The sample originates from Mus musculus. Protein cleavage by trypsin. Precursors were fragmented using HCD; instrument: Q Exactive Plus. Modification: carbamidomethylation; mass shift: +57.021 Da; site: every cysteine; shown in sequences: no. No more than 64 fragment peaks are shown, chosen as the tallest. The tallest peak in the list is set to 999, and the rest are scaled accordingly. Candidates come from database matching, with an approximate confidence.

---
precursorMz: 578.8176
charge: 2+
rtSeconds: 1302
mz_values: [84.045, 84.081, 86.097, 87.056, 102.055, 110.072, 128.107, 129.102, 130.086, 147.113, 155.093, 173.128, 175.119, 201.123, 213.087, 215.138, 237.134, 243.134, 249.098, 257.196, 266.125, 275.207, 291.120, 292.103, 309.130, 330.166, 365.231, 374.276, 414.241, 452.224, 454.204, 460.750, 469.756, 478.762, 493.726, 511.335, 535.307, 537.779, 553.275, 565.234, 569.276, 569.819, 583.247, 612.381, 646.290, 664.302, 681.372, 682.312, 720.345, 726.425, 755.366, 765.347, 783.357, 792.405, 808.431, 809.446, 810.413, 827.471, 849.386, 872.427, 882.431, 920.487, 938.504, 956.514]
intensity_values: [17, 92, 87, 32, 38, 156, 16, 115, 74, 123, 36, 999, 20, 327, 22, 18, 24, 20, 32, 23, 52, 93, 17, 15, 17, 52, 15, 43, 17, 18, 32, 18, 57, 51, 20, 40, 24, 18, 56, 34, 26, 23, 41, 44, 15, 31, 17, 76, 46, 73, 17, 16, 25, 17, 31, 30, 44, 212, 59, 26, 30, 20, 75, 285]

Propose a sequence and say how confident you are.
SLETNTHVKK, confident

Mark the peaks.
84.045 (imm E-18); 84.081 (imm K-17); 86.097 (imm L/I); 87.056 (imm N); 102.055 (imm E); 110.072 (imm H); 129.102 (y1-18); 130.086 (y1-17); 147.113 (y1); 173.128 (a2); 201.123 (b2); 215.138 (internal LE-28); 237.134 (internal HV); 243.134 (internal LE); 257.196 (y2-18); 275.207 (y2); 330.166 (b3); 365.231 (internal HVK); 374.276 (y3); 414.241 (y7^2); 452.224 (internal NTHV); 454.204 (internal TNTH); 469.756 (y8-18^2); 478.762 (y8^2); 511.335 (y4); 535.307 (y9^2); 569.819 (precursor-18^2); 612.381 (y5); 726.425 (y6); 755.366 (a7); 765.347 (b7-18); 783.357 (b7); 827.471 (y7); 882.431 (b8); 938.504 (y8-18); 956.514 (y8)

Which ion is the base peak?
At m/z 173.128: a2, corresponding to the first 2 residues (SL), charge 1+, minus CO.

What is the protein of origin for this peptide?
Tropomodulin-2 (Tmod2, Q9JKK7), residues 221 to 230.

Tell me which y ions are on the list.
y1, y2, y3, y4, y5, y6, y7, y8 and y9.

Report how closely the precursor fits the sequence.
The theoretical m/z is 578.8197, which gives an error of -3.6 ppm.